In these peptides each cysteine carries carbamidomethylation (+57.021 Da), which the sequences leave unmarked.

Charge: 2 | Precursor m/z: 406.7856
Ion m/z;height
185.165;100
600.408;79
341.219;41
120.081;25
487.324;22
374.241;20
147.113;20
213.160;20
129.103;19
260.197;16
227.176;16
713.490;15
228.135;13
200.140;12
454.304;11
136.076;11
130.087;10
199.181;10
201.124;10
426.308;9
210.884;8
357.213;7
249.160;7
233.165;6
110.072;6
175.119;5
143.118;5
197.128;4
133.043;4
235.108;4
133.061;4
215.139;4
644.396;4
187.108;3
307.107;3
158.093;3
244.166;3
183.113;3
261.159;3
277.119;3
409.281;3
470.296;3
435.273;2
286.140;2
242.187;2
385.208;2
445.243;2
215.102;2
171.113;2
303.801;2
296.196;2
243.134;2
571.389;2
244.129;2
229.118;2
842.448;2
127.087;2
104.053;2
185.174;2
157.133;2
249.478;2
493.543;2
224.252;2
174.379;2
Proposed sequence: VILLNIK (45%); else VLILNIK (45%)
Peak assignments (top candidate):
- y1-H2O, 129.103
- y1-NH3, 130.087
- y1, 147.113
- a2, 185.165
- IL-CO internal, 199.181
- LN-CO internal, 200.140
- b2, 213.160
- IL internal, 227.176
- LN internal, 228.135
- y2-H2O, 242.187
- y4++, 244.166
- y2, 260.197
- LLN internal, 341.219
- y3-NH3, 357.213
- y3, 374.241
- ILLN internal, 454.304
- y4-NH3, 470.296
- y4, 487.324
- y5, 600.408
- y6, 713.490

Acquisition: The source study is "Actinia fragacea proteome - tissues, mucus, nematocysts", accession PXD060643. Source organism: Actinia fragacea. Recorded for this sample: extract: SDT buffer protein extract, trypsin digest. Enzyme used for proteolysis: trypsin. Mass spectrometer: Q Exactive HF. Fragmentation method: HCD.